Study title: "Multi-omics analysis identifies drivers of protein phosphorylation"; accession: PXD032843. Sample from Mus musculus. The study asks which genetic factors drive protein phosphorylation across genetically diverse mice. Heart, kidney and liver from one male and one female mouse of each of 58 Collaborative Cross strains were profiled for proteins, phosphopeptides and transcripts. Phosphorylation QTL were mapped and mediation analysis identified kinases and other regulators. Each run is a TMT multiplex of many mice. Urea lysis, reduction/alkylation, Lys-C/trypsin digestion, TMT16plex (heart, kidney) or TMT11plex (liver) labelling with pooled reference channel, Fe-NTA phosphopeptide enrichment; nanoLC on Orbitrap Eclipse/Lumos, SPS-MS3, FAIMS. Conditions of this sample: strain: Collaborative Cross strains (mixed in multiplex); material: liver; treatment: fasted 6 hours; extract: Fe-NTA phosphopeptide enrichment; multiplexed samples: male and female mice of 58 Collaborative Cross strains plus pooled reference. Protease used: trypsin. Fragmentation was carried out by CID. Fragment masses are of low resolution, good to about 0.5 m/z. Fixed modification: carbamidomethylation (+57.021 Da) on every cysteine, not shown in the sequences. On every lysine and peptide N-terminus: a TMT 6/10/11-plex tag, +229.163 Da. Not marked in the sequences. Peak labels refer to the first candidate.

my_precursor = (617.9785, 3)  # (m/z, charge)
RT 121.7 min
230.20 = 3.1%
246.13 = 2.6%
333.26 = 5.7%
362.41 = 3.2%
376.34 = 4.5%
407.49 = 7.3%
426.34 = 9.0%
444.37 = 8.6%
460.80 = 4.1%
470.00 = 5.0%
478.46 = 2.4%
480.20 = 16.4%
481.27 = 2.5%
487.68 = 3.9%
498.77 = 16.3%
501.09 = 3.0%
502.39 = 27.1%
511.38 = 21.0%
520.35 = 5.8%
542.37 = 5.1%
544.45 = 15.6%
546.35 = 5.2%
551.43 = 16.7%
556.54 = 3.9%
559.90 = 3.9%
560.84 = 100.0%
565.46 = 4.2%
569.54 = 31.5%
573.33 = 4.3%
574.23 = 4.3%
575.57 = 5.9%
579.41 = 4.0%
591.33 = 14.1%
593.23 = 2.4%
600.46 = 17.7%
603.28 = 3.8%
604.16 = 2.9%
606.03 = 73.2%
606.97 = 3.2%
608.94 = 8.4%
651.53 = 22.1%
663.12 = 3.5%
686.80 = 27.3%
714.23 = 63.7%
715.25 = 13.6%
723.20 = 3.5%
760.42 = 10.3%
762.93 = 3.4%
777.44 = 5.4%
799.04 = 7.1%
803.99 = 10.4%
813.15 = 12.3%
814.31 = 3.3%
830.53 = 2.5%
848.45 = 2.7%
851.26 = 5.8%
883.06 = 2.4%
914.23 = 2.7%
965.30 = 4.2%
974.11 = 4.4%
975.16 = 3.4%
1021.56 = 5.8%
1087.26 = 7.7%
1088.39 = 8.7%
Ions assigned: y2 at 246.13, y3 at 333.26, y4 at 480.20, y5 at 551.43, y6 at 714.23, y7 at 813.15, y10^2 at 565.46, b5 at 723.20, b6 at 851.26, b6^2 at 426.34, b9^2 at 569.54, b10^2 at 651.53, b11^2 at 686.80, b12^2 at 760.42, b13^2 at 803.99, b8-H2O^2 at 511.38, b9-H2O^2 at 560.84, y4 isotope at 481.27, y6 isotope at 715.25, y7 isotope at 814.31
What it could be: {"LS[Phospho]AAAQSTVYAFSAR": "95%"}
Modified residues: phosphorylation on S2
Calculated mass: 1850.9131 Da
Precursor mass error: +0.3 ppm
Intensity explained: 53%
Bond coverage: 8 of 14
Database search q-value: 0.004
From protein: Glutathione peroxidase 1 (Gpx1, P11352)
Residues whose order the peaks leave open: L1-A5, S7-T8, A14-R15